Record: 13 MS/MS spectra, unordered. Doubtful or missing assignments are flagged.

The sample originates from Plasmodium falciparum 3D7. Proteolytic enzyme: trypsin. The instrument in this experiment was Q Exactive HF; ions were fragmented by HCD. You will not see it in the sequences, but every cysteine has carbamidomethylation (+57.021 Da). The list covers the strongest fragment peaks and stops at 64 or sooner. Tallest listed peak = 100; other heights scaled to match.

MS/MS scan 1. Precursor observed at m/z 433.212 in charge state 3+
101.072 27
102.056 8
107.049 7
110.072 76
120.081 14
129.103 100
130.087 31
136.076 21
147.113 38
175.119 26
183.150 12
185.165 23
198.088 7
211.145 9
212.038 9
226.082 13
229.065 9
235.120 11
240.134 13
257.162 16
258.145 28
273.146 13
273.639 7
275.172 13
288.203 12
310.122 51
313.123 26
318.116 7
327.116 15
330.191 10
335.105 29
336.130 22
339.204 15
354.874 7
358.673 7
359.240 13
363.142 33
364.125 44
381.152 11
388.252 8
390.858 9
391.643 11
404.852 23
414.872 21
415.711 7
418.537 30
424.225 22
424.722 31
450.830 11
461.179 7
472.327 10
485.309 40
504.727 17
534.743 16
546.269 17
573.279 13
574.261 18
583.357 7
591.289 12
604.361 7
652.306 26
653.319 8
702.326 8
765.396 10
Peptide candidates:
- TKYEHELALR plus a calcium ion in place of two protons (+37.947 Da), site not determined: 0.40
Neutral mass: 1296.614 Da
Peaks accounted for:
101.072 27 ?
102.056 8 E immonium
107.049 7 ?
110.072 76 H immonium
120.081 14 ?
129.103 100 ?
130.087 31 ?
136.076 21 Y immonium
147.113 38 ?
175.119 26 y1
183.150 12 ?
185.165 23 ?
198.088 7 ?
211.145 9 ?
212.038 9 ?
226.082 13 ?
229.065 9 ?
235.120 11 ?
240.134 13 ?
257.162 16 ?
258.145 28 ?
273.146 13 ?
273.639 7 ?
275.172 13 ?
288.203 12 y2
310.122 51 ?
313.123 26 ?
318.116 7 ?
327.116 15 ?
330.191 10 ?
335.105 29 ?
336.130 22 ?
339.204 15 ?
354.874 7 ?
358.673 7 ?
359.240 13 y3
363.142 33 ?
364.125 44 ?
381.152 11 ?
388.252 8 ?
390.858 9 ?
391.643 11 ?
404.852 23 ?
414.872 21 ?
415.711 7 ?
418.537 30 ?
424.225 22 ?
424.722 31 ?
450.830 11 ?
461.179 7 ?
472.327 10 y4
485.309 40 ?
504.727 17 ?
534.743 16 y8^2+
546.269 17 ?
573.279 13 ?
574.261 18 ?
583.357 7 ?
591.289 12 ?
604.361 7 ?
652.306 26 ?
653.319 8 ?
702.326 8 ?
765.396 10 ?

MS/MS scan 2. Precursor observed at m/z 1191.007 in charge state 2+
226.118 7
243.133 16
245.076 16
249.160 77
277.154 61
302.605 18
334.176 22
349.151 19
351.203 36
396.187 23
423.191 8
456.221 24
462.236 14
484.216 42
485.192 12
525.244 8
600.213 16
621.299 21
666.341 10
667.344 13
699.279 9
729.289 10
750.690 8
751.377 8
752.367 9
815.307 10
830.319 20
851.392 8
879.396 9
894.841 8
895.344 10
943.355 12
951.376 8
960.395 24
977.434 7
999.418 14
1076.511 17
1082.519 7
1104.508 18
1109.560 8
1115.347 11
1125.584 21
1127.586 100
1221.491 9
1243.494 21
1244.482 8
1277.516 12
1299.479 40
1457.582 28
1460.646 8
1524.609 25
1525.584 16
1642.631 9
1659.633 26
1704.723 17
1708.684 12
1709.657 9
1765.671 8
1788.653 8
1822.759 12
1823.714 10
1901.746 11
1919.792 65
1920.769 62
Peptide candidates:
- LYGQPGGPSPQPSGDEDVDSDEL plus a sodium ion in place of a proton (+21.982 Da), site not determined: 0.90
Neutral mass: 2379.999 Da
Peaks accounted for:
226.118 7 ?
243.133 16 y2-H2O
245.076 16 ?
249.160 77 a2
277.154 61 b2
302.605 18 ?
334.176 22 b3
349.151 19 internal YGQ
351.203 36 ?
396.187 23 internal PGGPS
423.191 8 ?
456.221 24 ?
462.236 14 b4
484.216 42 ?
485.192 12 y4
525.244 8 ?
600.213 16 y5
621.299 21 ?
666.341 10 ?
667.344 13 ?
699.279 9 y6
729.289 10 ?
750.690 8 ?
751.377 8 ?
752.367 9 b8-H2O
815.307 10 ?
830.319 20 ?
851.392 8 ?
879.396 9 ?
894.841 8 ?
895.344 10 ?
943.355 12 y8
951.376 8 ?
960.395 24 ?
977.434 7 ?
999.418 14 ?
1076.511 17 ?
1082.519 7 b11
1104.508 18 ?
1109.560 8 ?
1115.347 11 ?
1125.584 21 ?
1127.586 100 ?
1221.491 9 ?
1243.494 21 ?
1244.482 8 ?
1277.516 12 ?
1299.479 40 y12
1457.582 28 ?
1460.646 8 ?
1524.609 25 y14
1525.584 16 ?
1642.631 9 ?
1659.633 26 ?
1704.723 17 ?
1708.684 12 y16
1709.657 9 ?
1765.671 8 y17
1788.653 8 ?
1822.759 12 y18
1823.714 10 ?
1901.746 11 y19-H2O
1919.792 65 y19
1920.769 62 ?

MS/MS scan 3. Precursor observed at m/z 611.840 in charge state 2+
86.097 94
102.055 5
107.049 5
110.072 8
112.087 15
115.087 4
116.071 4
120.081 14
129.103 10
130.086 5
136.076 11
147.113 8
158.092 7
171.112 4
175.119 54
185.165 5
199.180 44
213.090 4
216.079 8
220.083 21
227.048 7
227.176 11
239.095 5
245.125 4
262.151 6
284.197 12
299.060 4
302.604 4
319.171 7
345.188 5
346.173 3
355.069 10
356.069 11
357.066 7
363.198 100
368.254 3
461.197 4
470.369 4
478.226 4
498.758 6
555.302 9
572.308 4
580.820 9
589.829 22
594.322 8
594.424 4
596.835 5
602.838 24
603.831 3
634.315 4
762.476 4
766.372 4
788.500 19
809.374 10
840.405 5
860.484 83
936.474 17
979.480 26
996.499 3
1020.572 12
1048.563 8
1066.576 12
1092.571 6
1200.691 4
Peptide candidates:
- IIGLGGVLDTSR and a sodium ion in place of a proton (+21.982 Da), position not fixed by the fragments: 0.90
Protein's organism: Plasmodium falciparum
Neutral mass: 1221.665 Da
Peaks accounted for:
86.097 94 L/I immonium
102.055 5 ?
107.049 5 ?
110.072 8 ?
112.087 15 R-NH3 immonium
115.087 4 ?
116.071 4 ?
120.081 14 ?
129.103 10 ?
130.086 5 ?
136.076 11 ?
147.113 8 ?
158.092 7 y1-NH3
171.112 4 internal IG
175.119 54 y1
185.165 5 ?
199.180 44 a2
213.090 4 ?
216.079 8 ?
220.083 21 ?
227.048 7 ?
227.176 11 b2
239.095 5 ?
245.125 4 y2-NH3
262.151 6 y2
284.197 12 b3
299.060 4 ?
302.604 4 ?
319.171 7 ?
345.188 5 y3-H2O
346.173 3 y3-NH3
355.069 10 ?
356.069 11 ?
357.066 7 ?
363.198 100 y3
368.254 3 ?
461.197 4 ?
470.369 4 ?
478.226 4 ?
498.758 6 y10^2+
555.302 9 y11^2+
572.308 4 ?
580.820 9 ?
589.829 22 ?
594.322 8 ?
594.424 4 ?
596.835 5 ?
602.838 24 prec-H2O^2+
603.831 3 ?
634.315 4 ?
762.476 4 ?
766.372 4 ?
788.500 19 ?
809.374 10 y8-NH3
840.405 5 ?
860.484 83 b9
936.474 17 ?
979.480 26 y10-NH3
996.499 3 y10
1020.572 12 a11
1048.563 8 b11
1066.576 12 ?
1092.571 6 y11-NH3
1200.691 4 ?

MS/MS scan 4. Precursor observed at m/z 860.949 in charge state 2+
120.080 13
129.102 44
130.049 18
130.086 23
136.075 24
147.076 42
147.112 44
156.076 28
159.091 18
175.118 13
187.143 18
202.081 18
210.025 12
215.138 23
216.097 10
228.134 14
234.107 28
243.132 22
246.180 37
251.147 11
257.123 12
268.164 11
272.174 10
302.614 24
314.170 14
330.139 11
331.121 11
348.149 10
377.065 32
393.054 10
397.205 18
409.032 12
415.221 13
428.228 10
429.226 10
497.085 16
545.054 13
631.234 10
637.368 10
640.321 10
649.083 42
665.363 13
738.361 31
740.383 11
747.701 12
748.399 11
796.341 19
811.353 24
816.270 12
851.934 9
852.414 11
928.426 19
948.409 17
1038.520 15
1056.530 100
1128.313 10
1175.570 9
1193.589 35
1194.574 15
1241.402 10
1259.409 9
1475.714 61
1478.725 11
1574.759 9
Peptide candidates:
- LEATLHPTQTVFDVK, carrying a sodium ion in place of a proton (+21.982 Da) at an undetermined site: 0.90
Protein's organism: Plasmodium falciparum
Neutral mass: 1719.883 Da
Peaks accounted for:
120.080 13 F immonium
129.102 44 y1-H2O
130.049 18 ?
130.086 23 y1-NH3
136.075 24 ?
147.076 42 ?
147.112 44 y1
156.076 28 ?
159.091 18 ?
175.118 13 ?
187.143 18 ?
202.081 18 ?
210.025 12 ?
215.138 23 a2
216.097 10 ?
228.134 14 ?
234.107 28 ?
243.132 22 b2
246.180 37 y2
251.147 11 ?
257.123 12 ?
268.164 11 ?
272.174 10 ?
302.614 24 ?
314.170 14 b3
330.139 11 ?
331.121 11 ?
348.149 10 ?
377.065 32 ?
393.054 10 ?
397.205 18 b4-H2O
409.032 12 ?
415.221 13 b4
428.228 10 ?
429.226 10 ?
497.085 16 ?
545.054 13 ?
631.234 10 ?
637.368 10 a6
640.321 10 ?
649.083 42 ?
665.363 13 b6
738.361 31 b13^2+
740.383 11 ?
747.701 12 ?
748.399 11 ?
796.341 19 ?
811.353 24 ?
816.270 12 ?
851.934 9 prec-H2O^2+
852.414 11 ?
928.426 19 ?
948.409 17 ?
1038.520 15 y9-H2O
1056.530 100 y9
1128.313 10 ?
1175.570 9 y10-H2O
1193.589 35 y10
1194.574 15 ?
1241.402 10 ?
1259.409 9 ?
1475.714 61 b13
1478.725 11 ?
1574.759 9 b14

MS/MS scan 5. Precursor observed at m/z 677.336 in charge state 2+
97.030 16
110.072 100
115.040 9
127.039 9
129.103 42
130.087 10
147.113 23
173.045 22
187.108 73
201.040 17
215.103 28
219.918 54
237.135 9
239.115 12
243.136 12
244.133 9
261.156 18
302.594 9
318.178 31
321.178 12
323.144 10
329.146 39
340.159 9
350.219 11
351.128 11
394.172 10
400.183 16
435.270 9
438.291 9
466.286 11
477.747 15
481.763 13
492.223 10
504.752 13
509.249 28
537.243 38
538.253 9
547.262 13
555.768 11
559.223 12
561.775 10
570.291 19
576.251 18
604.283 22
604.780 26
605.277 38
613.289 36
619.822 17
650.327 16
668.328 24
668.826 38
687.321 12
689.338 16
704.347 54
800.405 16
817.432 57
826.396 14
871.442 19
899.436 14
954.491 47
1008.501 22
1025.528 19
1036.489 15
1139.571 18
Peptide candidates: unassigned
Neutral mass: 1352.657 Da

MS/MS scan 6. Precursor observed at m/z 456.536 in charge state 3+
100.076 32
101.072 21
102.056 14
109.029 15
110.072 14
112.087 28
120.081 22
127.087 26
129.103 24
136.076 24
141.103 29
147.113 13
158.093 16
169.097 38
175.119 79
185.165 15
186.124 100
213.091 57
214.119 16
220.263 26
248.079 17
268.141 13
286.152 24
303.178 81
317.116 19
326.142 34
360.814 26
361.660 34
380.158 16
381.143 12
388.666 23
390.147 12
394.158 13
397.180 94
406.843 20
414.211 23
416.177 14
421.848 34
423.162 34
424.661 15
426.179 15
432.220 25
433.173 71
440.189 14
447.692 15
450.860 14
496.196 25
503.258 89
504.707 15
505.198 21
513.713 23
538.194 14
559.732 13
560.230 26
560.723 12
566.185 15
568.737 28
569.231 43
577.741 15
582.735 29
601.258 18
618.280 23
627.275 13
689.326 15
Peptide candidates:
- NVQDAIADAEQR + a potassium ion in place of a proton (+37.956 Da) (site open): 0.90
Protein's organism: Homo sapiens
Neutral mass: 1366.586 Da
Peaks accounted for:
100.076 32 ?
101.072 21 Q immonium
102.056 14 E immonium
109.029 15 ?
110.072 14 ?
112.087 28 R-NH3 immonium
120.081 22 ?
127.087 26 ?
129.103 24 ?
136.076 24 ?
141.103 29 ?
147.113 13 ?
158.093 16 y1-NH3
169.097 38 ?
175.119 79 y1
185.165 15 ?
186.124 100 a2
213.091 57 ?
214.119 16 b2
220.263 26 ?
248.079 17 ?
268.141 13 ?
286.152 24 y2-NH3
303.178 81 y2
317.116 19 ?
326.142 34 ?
360.814 26 ?
361.660 34 ?
380.158 16 ?
381.143 12 ?
388.666 23 ?
390.147 12 ?
394.158 13 ?
397.180 94 ?
406.843 20 ?
414.211 23 y3-H2O
416.177 14 ?
421.848 34 ?
423.162 34 ?
424.661 15 ?
426.179 15 ?
432.220 25 y3
433.173 71 ?
440.189 14 ?
447.692 15 ?
450.860 14 prec-NH3^3+
496.196 25 ?
503.258 89 y4
504.707 15 y9-H2O^2+
505.198 21 y9-NH3^2+
513.713 23 y9^2+
538.194 14 ?
559.732 13 ?
560.230 26 ?
560.723 12 ?
566.185 15 ?
568.737 28 y10-H2O^2+
569.231 43 y10-NH3^2+
577.741 15 y10^2+
582.735 29 ?
601.258 18 y5-NH3
618.280 23 y5
627.275 13 y11^2+
689.326 15 y6

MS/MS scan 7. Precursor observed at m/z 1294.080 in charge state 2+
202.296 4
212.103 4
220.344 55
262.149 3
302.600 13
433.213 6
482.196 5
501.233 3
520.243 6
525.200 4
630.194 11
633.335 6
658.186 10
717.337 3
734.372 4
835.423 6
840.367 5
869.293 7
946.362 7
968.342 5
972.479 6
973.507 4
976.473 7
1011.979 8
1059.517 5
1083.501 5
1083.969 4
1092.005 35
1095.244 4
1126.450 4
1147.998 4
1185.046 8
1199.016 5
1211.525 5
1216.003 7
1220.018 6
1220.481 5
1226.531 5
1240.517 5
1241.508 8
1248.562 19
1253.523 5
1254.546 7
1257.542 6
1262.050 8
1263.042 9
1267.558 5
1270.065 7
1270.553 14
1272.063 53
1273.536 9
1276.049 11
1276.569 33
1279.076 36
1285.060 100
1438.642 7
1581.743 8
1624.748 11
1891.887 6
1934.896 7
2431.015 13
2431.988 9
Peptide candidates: no confident match
Neutral mass: 2586.145 Da

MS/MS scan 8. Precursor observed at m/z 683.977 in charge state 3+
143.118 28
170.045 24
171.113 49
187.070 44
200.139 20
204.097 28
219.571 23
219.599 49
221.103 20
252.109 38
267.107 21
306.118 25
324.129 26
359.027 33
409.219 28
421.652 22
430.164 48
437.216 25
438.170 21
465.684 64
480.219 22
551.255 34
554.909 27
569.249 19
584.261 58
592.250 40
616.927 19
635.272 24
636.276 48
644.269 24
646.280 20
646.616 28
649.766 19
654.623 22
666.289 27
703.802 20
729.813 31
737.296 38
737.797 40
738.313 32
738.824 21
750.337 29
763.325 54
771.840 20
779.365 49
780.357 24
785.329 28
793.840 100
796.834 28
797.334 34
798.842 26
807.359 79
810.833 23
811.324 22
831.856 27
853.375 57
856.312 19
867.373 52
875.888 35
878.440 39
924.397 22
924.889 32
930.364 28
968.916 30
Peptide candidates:
- EDQIYSIHGNNMNNQDR isolated at M+2: 0.40
Neutral mass: 2048.909 Da (M+2 peak)
Peaks accounted for:
143.118 28 ?
170.045 24 ?
171.113 49 ?
187.070 44 ?
200.139 20 ?
204.097 28 ?
219.571 23 ?
219.599 49 ?
221.103 20 ?
252.109 38 ?
267.107 21 ?
306.118 25 ?
324.129 26 ?
359.027 33 ?
409.219 28 ?
421.652 22 ?
430.164 48 ?
437.216 25 ?
438.170 21 ?
465.684 64 ?
480.219 22 ?
551.255 34 ?
554.909 27 ?
569.249 19 ?
584.261 58 ?
592.250 40 ?
616.927 19 ?
635.272 24 ?
636.276 48 b11^2+
644.269 24 ?
646.280 20 y5
646.616 28 ?
649.766 19 ?
654.623 22 ?
666.289 27 ?
703.802 20 ?
729.813 31 ?
737.296 38 ?
737.797 40 ?
738.313 32 ?
738.824 21 ?
750.337 29 ?
763.325 54 ?
771.840 20 ?
779.365 49 ?
780.357 24 ?
785.329 28 ?
793.840 100 ?
796.834 28 ?
797.334 34 ?
798.842 26 ?
807.359 79 ?
810.833 23 ?
811.324 22 ?
831.856 27 ?
853.375 57 ?
856.312 19 ?
867.373 52 ?
875.888 35 ?
878.440 39 ?
924.397 22 ?
924.889 32 ?
930.364 28 ?
968.916 30 ?

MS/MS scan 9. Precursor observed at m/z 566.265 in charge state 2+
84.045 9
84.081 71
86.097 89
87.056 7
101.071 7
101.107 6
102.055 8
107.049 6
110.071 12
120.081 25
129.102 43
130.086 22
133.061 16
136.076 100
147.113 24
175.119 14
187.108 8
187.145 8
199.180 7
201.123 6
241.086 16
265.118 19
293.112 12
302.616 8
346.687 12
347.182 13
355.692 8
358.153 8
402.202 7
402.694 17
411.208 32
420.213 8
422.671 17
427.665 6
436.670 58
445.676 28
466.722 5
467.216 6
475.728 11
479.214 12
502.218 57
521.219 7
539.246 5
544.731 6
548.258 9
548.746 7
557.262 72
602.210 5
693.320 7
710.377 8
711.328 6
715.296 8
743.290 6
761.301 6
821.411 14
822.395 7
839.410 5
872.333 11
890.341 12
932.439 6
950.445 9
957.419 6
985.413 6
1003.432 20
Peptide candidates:
- YEEVALEIK with a calcium ion in place of two protons (+37.947 Da); the site is not settled: 0.90
Protein's organism: Plasmodium falciparum
Neutral mass: 1130.515 Da
Peaks accounted for:
84.045 9 E-H2O immonium
84.081 71 K-NH3 immonium
86.097 89 L/I immonium
87.056 7 ?
101.071 7 ?
101.107 6 K immonium
102.055 8 E immonium
107.049 6 ?
110.071 12 ?
120.081 25 ?
129.102 43 y1-H2O
130.086 22 y1-NH3
133.061 16 ?
136.076 100 Y immonium
147.113 24 y1
175.119 14 ?
187.108 8 ?
187.145 8 ?
199.180 7 ?
201.123 6 ?
241.086 16 ?
265.118 19 a2
293.112 12 b2
302.616 8 ?
346.687 12 y6-H2O^2+
347.182 13 y6-NH3^2+
355.692 8 y6^2+
358.153 8 ?
402.202 7 ?
402.694 17 ?
411.208 32 y7-H2O^2+
420.213 8 y7^2+
422.671 17 ?
427.665 6 ?
436.670 58 ?
445.676 28 ?
466.722 5 ?
467.216 6 ?
475.728 11 y8-H2O^2+
479.214 12 ?
502.218 57 ?
521.219 7 b4
539.246 5 ?
544.731 6 ?
548.258 9 ?
548.746 7 ?
557.262 72 prec-H2O^2+
602.210 5 ?
693.320 7 ?
710.377 8 y6
711.328 6 ?
715.296 8 ?
743.290 6 ?
761.301 6 ?
821.411 14 y7-H2O
822.395 7 y7-NH3
839.410 5 y7
872.333 11 b7
890.341 12 ?
932.439 6 ?
950.445 9 y8-H2O
957.419 6 a8
985.413 6 b8
1003.432 20 ?

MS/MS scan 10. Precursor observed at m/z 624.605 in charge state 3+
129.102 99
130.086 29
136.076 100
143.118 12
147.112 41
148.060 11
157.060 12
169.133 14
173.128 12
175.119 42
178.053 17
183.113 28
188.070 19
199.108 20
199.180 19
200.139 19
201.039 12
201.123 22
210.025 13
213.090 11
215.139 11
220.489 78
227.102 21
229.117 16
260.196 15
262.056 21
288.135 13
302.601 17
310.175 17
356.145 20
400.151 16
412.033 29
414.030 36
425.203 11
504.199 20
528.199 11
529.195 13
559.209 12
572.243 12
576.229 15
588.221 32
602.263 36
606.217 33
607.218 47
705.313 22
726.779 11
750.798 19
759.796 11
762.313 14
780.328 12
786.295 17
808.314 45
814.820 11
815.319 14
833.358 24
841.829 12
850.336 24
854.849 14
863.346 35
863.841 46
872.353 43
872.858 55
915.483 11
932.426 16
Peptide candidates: unknown
Neutral mass: 1870.793 Da

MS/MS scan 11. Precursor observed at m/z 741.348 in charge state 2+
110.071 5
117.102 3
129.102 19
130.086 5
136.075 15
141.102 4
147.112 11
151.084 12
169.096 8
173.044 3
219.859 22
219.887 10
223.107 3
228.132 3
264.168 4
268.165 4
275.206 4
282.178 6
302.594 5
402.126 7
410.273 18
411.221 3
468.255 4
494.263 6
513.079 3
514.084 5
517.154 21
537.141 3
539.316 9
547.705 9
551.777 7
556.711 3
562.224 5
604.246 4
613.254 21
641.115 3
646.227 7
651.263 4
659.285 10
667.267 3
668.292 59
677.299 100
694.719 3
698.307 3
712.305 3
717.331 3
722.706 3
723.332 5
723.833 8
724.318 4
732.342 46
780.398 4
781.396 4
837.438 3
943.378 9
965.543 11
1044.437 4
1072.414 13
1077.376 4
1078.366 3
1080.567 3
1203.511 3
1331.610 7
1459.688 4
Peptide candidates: no peptide assigned
Neutral mass: 1480.681 Da

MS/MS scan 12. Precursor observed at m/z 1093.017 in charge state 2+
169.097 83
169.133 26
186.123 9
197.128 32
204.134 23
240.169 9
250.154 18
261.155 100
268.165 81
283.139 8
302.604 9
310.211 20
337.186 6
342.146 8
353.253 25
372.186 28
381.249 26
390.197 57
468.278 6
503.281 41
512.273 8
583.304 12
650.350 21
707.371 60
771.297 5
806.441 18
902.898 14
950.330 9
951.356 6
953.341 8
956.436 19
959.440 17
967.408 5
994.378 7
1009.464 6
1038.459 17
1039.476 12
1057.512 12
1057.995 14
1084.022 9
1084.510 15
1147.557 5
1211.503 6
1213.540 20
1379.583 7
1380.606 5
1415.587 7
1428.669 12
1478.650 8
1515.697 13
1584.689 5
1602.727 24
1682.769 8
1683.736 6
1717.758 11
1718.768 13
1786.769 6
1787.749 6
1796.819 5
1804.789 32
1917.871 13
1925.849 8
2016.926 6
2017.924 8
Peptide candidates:
- IFPGLACRCTKYEFSGLK, carrying a calcium ion in place of two protons (+37.947 Da) at an undetermined site: 0.40
Neutral mass: 2184.019 Da
Peaks accounted for:
169.097 83 ?
169.133 26 ?
186.123 9 ?
197.128 32 ?
204.134 23 ?
240.169 9 ?
250.154 18 ?
261.155 100 b2
268.165 81 ?
283.139 8 ?
302.604 9 ?
310.211 20 ?
337.186 6 ?
342.146 8 ?
353.253 25 ?
372.186 28 ?
381.249 26 ?
390.197 57 ?
468.278 6 ?
503.281 41 ?
512.273 8 ?
583.304 12 ?
650.350 21 ?
707.371 60 ?
771.297 5 ?
806.441 18 ?
902.898 14 ?
950.330 9 ?
951.356 6 ?
953.341 8 ?
956.436 19 ?
959.440 17 ?
967.408 5 ?
994.378 7 ?
1009.464 6 y8
1038.459 17 ?
1039.476 12 ?
1057.512 12 b9-H2O
1057.995 14 ?
1084.022 9 prec-H2O^2+
1084.510 15 prec-NH3^2+
1147.557 5 ?
1211.503 6 ?
1213.540 20 ?
1379.583 7 ?
1380.606 5 ?
1415.587 7 ?
1428.669 12 ?
1478.650 8 ?
1515.697 13 ?
1584.689 5 ?
1602.727 24 ?
1682.769 8 ?
1683.736 6 ?
1717.758 11 ?
1718.768 13 ?
1786.769 6 ?
1787.749 6 ?
1796.819 5 ?
1804.789 32 ?
1917.871 13 ?
1925.849 8 b16
2016.926 6 ?
2017.924 8 ?

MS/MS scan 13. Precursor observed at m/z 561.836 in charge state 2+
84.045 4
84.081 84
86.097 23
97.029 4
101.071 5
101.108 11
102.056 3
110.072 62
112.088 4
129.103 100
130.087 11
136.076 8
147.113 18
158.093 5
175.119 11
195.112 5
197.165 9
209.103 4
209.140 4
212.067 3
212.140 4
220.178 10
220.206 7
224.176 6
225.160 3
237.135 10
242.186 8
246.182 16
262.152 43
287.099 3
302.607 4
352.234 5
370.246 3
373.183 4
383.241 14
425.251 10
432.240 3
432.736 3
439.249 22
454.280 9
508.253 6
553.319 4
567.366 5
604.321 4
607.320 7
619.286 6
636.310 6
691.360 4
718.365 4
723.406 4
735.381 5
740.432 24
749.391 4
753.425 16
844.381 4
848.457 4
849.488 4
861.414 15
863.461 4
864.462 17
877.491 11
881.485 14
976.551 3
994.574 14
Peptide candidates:
- KIQEVVIKK plus a potassium ion in place of a proton (+37.956 Da), site not determined: 0.90
Protein's organism: Plasmodium falciparum
Neutral mass: 1121.657 Da
Peaks accounted for:
84.045 4 Q-NH3 immonium
84.081 84 K-NH3 immonium
86.097 23 L/I immonium
97.029 4 ?
101.071 5 Q immonium
101.108 11 a1
102.056 3 ?
110.072 62 ?
112.088 4 ?
129.103 100 y1-H2O
130.087 11 y1-NH3
136.076 8 ?
147.113 18 y1
158.093 5 ?
175.119 11 ?
195.112 5 ?
197.165 9 ?
209.103 4 ?
209.140 4 ?
212.067 3 ?
212.140 4 ?
220.178 10 ?
220.206 7 ?
224.176 6 b2-H2O
225.160 3 b2-NH3
237.135 10 ?
242.186 8 b2
246.182 16 ?
262.152 43 ?
287.099 3 ?
302.607 4 ?
352.234 5 b3-H2O
370.246 3 b3
373.183 4 ?
383.241 14 ?
425.251 10 ?
432.240 3 y7-H2O^2+
432.736 3 y7-NH3^2+
439.249 22 ?
454.280 9 ?
508.253 6 ?
553.319 4 prec-NH3^2+
567.366 5 ?
604.321 4 ?
607.320 7 ?
619.286 6 b5-NH3
636.310 6 b5
691.360 4 ?
718.365 4 b6-NH3
723.406 4 ?
735.381 5 b6
740.432 24 ?
749.391 4 ?
753.425 16 y6
844.381 4 ?
848.457 4 b7
849.488 4 ?
861.414 15 ?
863.461 4 y7-H2O
864.462 17 y7-NH3
877.491 11 ?
881.485 14 y7
976.551 3 b8
994.574 14 y8